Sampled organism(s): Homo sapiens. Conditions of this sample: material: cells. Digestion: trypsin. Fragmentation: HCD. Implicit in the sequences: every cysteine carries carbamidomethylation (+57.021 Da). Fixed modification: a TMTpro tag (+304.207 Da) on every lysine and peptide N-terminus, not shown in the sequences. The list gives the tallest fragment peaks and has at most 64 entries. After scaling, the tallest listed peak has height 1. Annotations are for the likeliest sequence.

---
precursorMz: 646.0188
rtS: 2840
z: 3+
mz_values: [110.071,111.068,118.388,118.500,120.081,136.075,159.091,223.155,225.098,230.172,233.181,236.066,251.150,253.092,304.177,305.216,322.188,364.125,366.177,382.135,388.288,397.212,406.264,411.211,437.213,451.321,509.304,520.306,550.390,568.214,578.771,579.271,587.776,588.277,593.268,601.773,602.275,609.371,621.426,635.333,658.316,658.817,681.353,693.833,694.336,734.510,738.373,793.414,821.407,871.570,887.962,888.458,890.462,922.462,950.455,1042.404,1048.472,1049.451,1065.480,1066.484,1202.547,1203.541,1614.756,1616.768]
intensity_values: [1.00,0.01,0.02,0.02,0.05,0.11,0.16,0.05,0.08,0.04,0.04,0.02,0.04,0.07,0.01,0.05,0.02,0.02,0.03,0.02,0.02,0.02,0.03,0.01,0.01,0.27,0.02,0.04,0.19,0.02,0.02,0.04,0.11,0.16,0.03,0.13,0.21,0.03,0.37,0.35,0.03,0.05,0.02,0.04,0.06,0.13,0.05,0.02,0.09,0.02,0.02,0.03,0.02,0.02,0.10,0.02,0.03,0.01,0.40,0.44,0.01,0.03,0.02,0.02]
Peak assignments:
451.321 → y1
550.390 → y2
621.426 → y3
734.510 → y4
871.570 → y5
406.264 → b1
520.306 → b2
635.333 → b3
821.407 → b4
950.455 → b5
1065.480 → b6
1202.547 → b7
601.773 → b7^2
658.316 → b8^2
693.833 → b9^2
793.414 → a4
922.462 → a5
223.155 → internal HL-28
225.098 → internal DH-28
251.150 → internal HL
253.092 → internal DH
322.188 → internal HLA
364.125 → internal EDH-18
366.177 → internal DHL
382.135 → internal EDH
437.213 → internal DHLA
568.214 → internal WEDH
110.071 → imm. H
159.091 → imm. W
305.216 → whole tag
658.817 → b8^2 M+1
694.336 → b9^2 M+1
1066.484 → b6 M+1
Possible identities: {"TNDWEDHLAVK": "99%"}
Elemental formula: C74[13C]14H136N18[15N]4O26 | Calculated monoisotopic mass: 1935.0347 Da | Precursor error: -0.1 ppm | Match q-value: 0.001 | Neutral mass: 1935.035 Da | Peptide ends: one end was not made by the enzyme